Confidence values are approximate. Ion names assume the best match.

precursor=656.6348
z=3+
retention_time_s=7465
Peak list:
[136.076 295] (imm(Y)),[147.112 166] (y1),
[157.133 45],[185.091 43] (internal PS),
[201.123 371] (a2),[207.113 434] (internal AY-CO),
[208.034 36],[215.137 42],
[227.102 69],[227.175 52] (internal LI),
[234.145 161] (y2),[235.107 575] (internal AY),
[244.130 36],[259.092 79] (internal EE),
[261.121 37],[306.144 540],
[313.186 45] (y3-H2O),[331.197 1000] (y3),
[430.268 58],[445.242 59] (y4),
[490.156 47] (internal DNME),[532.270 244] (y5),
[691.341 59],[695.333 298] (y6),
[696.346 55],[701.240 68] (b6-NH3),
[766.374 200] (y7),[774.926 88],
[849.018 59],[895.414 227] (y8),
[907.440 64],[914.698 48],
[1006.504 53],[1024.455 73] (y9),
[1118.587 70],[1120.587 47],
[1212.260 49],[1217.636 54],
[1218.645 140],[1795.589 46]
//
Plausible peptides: {"DLDNMELIEEAYSNPSK": "99%"}
Elemental formula: C83H130N20O33S
Monoisotopic mass: 1966.8830 Da
Intensity explained: 72%
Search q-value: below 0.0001
Source protein: Protein mono-ADP-ribosyltransferase PARP12 (Parp12, Q8BZ20)
Protein positions: 321-337
Organism: Mus musculus
Measured neutral mass: 1966.883 Da
Order not shown by the fragments: D1-I8

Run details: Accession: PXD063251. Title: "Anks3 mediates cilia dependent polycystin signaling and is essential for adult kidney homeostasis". Sample source (organism): Mus musculus. Recorded for this sample: strain: Pkd1 flox/flox; Pax8rtTA; TetOCre; material: primary kidney cell culture; extract: anti-Anks3 immunoprecipitate, 75 kDa gel band. The proteins had been digested by trypsin. The instrument in this experiment was Q Exactive Plus.